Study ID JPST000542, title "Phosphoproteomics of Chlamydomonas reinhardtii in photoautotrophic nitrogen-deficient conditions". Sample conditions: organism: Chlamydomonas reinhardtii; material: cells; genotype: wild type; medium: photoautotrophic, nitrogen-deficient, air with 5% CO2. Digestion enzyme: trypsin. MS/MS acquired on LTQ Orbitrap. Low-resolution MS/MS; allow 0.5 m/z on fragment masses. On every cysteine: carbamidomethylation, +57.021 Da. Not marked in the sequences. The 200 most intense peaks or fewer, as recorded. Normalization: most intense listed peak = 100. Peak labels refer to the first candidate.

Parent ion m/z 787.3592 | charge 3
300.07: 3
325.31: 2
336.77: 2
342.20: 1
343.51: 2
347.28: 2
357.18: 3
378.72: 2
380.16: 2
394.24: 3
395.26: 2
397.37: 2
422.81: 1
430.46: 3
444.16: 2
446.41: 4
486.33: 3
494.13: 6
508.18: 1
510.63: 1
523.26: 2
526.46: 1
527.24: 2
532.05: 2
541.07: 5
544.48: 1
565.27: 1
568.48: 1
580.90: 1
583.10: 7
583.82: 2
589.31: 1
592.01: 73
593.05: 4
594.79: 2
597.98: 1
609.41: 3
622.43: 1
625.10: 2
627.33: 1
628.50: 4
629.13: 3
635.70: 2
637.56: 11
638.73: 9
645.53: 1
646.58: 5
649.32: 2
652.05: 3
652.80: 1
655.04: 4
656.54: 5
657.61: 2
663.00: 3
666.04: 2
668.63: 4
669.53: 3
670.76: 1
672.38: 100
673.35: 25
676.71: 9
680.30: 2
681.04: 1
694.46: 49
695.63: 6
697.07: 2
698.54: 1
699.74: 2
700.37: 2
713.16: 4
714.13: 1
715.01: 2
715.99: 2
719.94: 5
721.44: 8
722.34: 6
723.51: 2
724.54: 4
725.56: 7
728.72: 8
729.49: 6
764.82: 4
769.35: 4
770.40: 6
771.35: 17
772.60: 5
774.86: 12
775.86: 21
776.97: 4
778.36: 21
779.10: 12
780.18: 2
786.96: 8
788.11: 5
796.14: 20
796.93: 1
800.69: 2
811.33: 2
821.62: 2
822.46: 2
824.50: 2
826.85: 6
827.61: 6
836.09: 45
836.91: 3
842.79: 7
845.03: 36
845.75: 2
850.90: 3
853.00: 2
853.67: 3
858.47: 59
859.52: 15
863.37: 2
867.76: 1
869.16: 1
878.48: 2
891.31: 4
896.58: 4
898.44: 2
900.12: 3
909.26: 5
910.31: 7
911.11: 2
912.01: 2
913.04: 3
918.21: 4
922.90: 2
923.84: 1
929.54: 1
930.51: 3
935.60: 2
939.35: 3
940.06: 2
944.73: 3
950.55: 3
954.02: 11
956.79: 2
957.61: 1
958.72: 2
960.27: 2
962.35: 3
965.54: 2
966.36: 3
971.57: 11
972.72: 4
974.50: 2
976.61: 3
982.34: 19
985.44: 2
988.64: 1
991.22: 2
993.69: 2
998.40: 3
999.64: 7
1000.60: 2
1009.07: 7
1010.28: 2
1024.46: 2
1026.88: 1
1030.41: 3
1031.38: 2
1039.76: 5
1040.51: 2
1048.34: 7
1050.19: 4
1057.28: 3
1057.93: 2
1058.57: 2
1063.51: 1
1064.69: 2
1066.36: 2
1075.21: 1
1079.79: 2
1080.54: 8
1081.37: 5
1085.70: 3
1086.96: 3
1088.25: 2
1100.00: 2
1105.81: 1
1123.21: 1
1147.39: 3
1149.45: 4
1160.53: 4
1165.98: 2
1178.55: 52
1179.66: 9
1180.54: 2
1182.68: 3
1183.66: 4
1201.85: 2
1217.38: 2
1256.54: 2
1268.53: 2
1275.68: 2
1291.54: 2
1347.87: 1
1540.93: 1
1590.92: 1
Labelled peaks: {"300.07": "b3-H3PO4", "347.28": "y3", "357.18": "b4-H3PO4", "592.01": "y11(2+)", "672.38": "y6", "673.35": "y6 iso1", "771.35": "y7", "796.14": "b15-H3PO4(2+)", "836.09": "b15-H2O(2+)", "845.03": "b15(2+)", "858.47": "y8", "859.52": "y8 iso1", "971.57": "y9", "972.72": "y9 iso1", "982.34": "y18(2+)", "1058.57": "b20-H3PO4(2+)", "1085.70": "y10", "1178.55": "b10", "1179.66": "b10 iso1", "1182.68": "y11", "1291.54": "b12-H3PO4"}
Peptide: S[+79.9663]DDGSIEHQEPNLSVPEVVTK [80%] / SDDGS[+79.9663]IEHQEPNLSVPEVVTK [20%]
The fragments leave the site open.
Precursor neutral mass: 2359.056 Da